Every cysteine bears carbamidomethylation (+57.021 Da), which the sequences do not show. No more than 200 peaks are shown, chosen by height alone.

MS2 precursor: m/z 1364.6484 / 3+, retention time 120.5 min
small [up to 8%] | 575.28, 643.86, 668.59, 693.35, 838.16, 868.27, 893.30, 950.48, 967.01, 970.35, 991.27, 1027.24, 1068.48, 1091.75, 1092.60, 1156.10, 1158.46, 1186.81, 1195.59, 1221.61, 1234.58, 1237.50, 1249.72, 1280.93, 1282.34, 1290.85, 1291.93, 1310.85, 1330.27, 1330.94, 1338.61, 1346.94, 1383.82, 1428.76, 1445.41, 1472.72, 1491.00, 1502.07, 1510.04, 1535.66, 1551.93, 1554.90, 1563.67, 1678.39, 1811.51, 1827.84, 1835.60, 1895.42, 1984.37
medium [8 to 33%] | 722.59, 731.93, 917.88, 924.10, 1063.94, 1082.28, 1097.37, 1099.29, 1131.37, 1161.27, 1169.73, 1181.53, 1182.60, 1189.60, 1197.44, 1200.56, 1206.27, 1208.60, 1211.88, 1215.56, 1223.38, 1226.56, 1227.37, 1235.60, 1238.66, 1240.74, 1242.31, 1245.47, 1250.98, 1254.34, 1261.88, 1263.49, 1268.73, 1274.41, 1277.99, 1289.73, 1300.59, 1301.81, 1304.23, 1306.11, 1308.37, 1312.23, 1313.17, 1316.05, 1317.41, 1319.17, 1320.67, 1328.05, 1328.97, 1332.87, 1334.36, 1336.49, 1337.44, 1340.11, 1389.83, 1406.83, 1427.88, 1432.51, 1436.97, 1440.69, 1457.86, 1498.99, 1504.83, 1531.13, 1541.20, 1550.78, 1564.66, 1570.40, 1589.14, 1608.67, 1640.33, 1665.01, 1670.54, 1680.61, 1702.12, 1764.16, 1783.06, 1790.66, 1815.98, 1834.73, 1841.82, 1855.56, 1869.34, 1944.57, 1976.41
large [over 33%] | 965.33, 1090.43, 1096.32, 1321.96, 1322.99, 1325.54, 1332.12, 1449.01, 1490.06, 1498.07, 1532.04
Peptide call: HENVIGLLDVFTPDESLDDFTDFYLVMPFMGTDLGK via the M+1 peak
Est. probability: 0.50
Close rivals: HEN[Deamidated]VIGLLDVFTPDESLDDFTDFYLVMPFMGTDLGK, probability 0.10; other, probability 0.40
The extra dalton could be deamidation or an isotope peak.
Neutral mass: 4090.923 Da (M+1 peak)
Identified fragments, taking the likeliest candidate: 868.27 -> y8, 965.33 -> y9, 1096.32 -> y10, 1195.59 -> y11, 1308.37 -> y12, 1834.73 -> y16, 917.88 -> y16++, 1206.27 -> y21++, 1328.97 -> y23++, 1427.88 -> y25++, 1665.01 -> y29++, 1090.43 -> b10, 1237.50 -> b11, 1449.01 -> b25++, 1498.07 -> b26++, 1563.67 -> b27++, 1944.57 -> b34++, 575.28 -> b5-H2O, 1550.78 -> y27++ or b14, 1097.37 -> y10 iso1, 1835.60 -> y16 iso1

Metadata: Protease for the digest: trypsin. For these spectra the fragmentation method was CID. Expect fragment mass errors of up to 0.5 m/z.